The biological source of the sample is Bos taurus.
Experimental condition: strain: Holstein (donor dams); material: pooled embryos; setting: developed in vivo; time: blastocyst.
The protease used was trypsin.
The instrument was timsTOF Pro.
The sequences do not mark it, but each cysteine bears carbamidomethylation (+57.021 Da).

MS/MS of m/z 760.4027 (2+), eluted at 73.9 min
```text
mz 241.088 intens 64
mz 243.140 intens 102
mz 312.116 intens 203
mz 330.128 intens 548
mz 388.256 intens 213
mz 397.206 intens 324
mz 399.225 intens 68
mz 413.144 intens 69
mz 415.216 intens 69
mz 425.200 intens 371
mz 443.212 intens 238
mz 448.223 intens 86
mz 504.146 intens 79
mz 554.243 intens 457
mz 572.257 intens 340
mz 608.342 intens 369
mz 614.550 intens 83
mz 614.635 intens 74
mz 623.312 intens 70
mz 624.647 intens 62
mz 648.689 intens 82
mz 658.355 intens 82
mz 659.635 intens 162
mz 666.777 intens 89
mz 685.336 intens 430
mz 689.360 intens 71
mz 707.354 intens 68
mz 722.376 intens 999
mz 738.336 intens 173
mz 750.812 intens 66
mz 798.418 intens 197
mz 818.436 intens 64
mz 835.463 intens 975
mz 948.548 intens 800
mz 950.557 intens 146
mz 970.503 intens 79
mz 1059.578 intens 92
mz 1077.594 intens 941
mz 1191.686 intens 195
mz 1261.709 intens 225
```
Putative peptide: EEALELINGYIQK
Assignment confidence: confident
Formula: C68H110N16O23
Calculated monoisotopic mass: 1518.7930 Da
Error: -1.4 ppm
Backbone bonds with an ion: 8 of 12
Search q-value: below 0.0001
Neutral mass: 1518.791 Da
Stretches of unproven order: G9-Y10, I11-K13
Peaks accounted for: 312.116 b3-H2O; 330.128 b3; 388.256 y3; 415.216 a4; 425.200 b4-H2O; 443.212 b4; 554.243 b5-H2O; 572.257 b5; 608.342 y5; 685.336 b6; 722.376 y6; 798.418 b7; 818.436 y7-NH3; 835.463 y7; 948.548 y8; 1059.578 y9-H2O; 1077.594 y9; 1261.709 y11